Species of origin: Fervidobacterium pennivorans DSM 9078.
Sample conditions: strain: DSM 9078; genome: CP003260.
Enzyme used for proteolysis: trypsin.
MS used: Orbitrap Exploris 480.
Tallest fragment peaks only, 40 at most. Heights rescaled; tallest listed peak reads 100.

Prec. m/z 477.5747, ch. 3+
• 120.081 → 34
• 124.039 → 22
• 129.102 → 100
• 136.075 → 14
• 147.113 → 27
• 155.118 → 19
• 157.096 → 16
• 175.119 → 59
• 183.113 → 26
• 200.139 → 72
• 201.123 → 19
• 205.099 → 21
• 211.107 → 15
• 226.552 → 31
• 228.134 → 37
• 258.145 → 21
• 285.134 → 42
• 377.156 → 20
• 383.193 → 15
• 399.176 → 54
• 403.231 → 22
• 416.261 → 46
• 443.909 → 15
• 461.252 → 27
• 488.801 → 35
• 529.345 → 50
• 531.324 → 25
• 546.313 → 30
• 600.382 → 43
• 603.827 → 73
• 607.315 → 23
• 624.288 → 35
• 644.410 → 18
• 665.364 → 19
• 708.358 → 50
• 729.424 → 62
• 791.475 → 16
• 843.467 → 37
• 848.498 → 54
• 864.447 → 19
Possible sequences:
  FHNPAGVTMSLEK: near certain, 99%
Formula: C63H99N17O19S
Bonds covered: 7 of 12
From protein: Transcriptional regulator with HTH domain and aminotransferase domain (Ferpe_0343, H9UAE1)
Organism: Fervidobacterium pennivorans
Observed mass: 1429.702 Da
Residues the ladder does not order: F1-H2, P4-A5, M9-E12
Peak assignments: 120.081 imm F, 129.102 y1-H2O, 147.113 y1, 228.134 internal-AGV, 258.145 y2-H2O, 285.134 b2, 399.176 b3, 607.315 y5, 624.288 b6, 708.358 y6, 864.447 y8